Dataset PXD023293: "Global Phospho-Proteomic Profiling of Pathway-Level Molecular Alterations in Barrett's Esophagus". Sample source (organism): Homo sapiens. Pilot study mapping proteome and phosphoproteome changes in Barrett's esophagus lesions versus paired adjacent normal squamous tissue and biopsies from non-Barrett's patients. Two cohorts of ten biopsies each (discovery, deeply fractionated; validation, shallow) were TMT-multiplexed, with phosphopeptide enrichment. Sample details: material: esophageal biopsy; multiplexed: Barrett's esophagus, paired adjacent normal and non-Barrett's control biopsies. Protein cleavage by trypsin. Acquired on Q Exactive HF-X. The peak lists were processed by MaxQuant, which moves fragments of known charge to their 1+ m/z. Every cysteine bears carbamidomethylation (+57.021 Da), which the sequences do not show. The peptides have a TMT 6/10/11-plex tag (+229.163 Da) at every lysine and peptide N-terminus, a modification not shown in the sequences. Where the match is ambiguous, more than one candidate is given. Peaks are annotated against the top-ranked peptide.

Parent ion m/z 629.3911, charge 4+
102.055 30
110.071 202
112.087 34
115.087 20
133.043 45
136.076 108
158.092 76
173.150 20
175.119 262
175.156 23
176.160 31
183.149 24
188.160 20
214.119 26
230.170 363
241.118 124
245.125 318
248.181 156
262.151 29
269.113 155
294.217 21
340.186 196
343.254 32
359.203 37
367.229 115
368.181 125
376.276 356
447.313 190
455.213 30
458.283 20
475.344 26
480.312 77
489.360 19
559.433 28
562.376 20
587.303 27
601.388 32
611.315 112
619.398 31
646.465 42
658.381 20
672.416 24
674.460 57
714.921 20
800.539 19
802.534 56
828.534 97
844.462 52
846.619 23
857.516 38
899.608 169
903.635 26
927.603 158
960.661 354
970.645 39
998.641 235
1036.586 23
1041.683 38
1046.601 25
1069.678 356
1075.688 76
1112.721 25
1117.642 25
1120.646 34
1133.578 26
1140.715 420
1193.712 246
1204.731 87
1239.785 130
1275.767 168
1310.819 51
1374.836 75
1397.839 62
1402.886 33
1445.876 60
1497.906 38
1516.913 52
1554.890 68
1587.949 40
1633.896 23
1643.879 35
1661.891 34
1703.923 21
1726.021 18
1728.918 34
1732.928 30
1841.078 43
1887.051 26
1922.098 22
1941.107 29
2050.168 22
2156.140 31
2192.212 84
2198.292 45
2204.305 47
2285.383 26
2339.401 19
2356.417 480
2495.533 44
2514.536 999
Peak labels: 376.276 -> y1 +K, 846.619 -> y3 +LK, 903.635 -> y4 +G, 960.661 -> y5 +G, 1075.688 -> y6 +D, 1204.731 -> y7 +E, 1275.767 -> y8 +A, 1374.836 -> y9 +V, 1445.876 -> y10 +A, 1516.913 -> y11 +A, 1587.949 -> y12 +A, 1841.078 -> y15 +PGV, 294.217 -> b1^2 +K, 674.460 -> b2 +S, 828.534 -> b4 +PG, 927.603 -> b5 +V, 998.641 -> b6 +A, 1069.678 -> b7 +A, 1140.715 -> b8 +A, 1239.785 -> b9 +V, 1310.819 -> b10 +A, 1554.890 -> b12 +ED, 714.921 -> y10-17^2, 1726.021 -> y14-18, 559.433 -> a1, 646.465 -> a2, 800.539 -> a4, 899.608 -> a5, 970.645 -> a6, 1041.683 -> a7, 1112.721 -> a8, 2514.536 -> parent, 214.119 -> int(AAA), 102.055 -> imm. E, 230.170 -> whole tag
Match: KSPGVAAAVAEDGGLKK 0.99
PTMs: only the fixed ones
Molecular formula: C101[13C]16H200N24[15N]4O31
Share of listed intensity explained: 52%
Cleavages seen: 14 of 16
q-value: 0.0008
Source protein: DCN1-like protein 5 (DCUN1D5, Q9BTE7)
Location: 8-24
Taxon: Homo sapiens
Precursor neutral mass: 2513.535 Da